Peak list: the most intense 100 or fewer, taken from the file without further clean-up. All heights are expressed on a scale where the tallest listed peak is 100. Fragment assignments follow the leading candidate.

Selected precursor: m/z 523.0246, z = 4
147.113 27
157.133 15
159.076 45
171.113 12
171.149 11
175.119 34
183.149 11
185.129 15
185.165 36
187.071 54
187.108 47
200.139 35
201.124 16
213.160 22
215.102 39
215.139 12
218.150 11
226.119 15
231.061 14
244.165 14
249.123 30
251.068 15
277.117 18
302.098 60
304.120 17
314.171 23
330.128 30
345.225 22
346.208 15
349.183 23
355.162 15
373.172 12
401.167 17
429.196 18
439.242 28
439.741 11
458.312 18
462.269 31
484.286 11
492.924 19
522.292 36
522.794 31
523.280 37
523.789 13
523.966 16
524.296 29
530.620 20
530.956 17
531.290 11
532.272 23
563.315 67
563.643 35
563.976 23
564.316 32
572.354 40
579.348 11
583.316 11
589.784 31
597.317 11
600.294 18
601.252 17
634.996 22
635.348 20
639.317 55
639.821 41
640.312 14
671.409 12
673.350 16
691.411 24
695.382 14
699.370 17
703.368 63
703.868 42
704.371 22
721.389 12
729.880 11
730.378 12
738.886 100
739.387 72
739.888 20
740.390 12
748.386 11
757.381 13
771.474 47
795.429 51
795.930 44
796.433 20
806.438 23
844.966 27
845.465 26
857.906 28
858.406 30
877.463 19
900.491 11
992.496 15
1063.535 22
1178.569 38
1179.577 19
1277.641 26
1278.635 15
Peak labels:
* 157.13 = internal IA-CO
* 159.08 = a2
* 175.12 = y1
* 185.13 = internal IA
* 185.17 = internal VI-CO
* 187.07 = b2
* 187.11 = internal DV-CO
* 200.14 = internal AK
* 201.12 = internal LS
* 213.16 = internal VI
* 215.10 = internal DV
* 215.14 = internal TL
* 231.06 = internal DD
* 302.10 = b3
* 314.17 = internal DVV
* 330.13 = internal DDV
* 346.21 = y6 2+
* 349.18 = y3
* 373.17 = a4
* 401.17 = b4
* 429.20 = internal DDVV
* 439.24 = y8 2+
* 439.74 = y8 2+ iso1
* 462.27 = y4
* 492.92 = y14 3+
* 530.62 = y15 3+
* 530.96 = y15 3+ iso1
* 531.29 = y15 3+ iso2
* 532.27 = y10 2+
* 563.32 = y5
* 564.32 = y5 iso1
* 589.78 = y11 2+
* 639.32 = y12 2+
* 639.82 = y12 2+ iso1
* 673.35 = y19 3+
* 691.41 = y6
* 703.37 = y13 2+
* 703.87 = y13 2+ iso1
* 704.37 = y13 2+ iso2
* 729.88 = y14-H2O 2+
* 730.38 = y14-NH3 2+
* 738.89 = y14 2+
* 739.39 = y14 2+ iso1
* 739.89 = y14 2+ iso2
* 740.39 = y14 2+ iso3
* 795.43 = y15 2+
* 795.93 = y15 2+ iso1
* 796.43 = y15 2+ iso2
* 806.44 = y7
* 844.97 = y16 2+
* 845.47 = y16 2+ iso1
* 877.46 = y8
* 992.50 = y9
* 1063.54 = y10
* 1178.57 = y11
* 1179.58 = y11 iso1
* 1277.64 = y12
* 1278.64 = y12 iso1
Best candidate: ADDVVIAKVDADADKTLSSR
Estimated confidence: very high, 99%
Mods: none
Formula: C87H149N25O34
Theoretical neutral mass: 2088.0699 Da
Bonds covered: 18 of 19
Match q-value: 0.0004
From protein: protein disulfide-isomerase (pdam_00007731, A0A3M6V013)
Residues: 68-87
Stretches of unproven order: none

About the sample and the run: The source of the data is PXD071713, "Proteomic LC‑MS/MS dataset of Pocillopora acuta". The sample material stems from Pocillopora acuta. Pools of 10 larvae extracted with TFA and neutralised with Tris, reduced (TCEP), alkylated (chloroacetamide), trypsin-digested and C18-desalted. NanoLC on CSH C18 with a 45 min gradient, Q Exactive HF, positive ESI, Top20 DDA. Experimental condition: material: whole larvae (pool of 10); time: planula larva. Cleaved with trypsin. The fragmentation method was HCD, and the measurements were made on Q Exactive HF.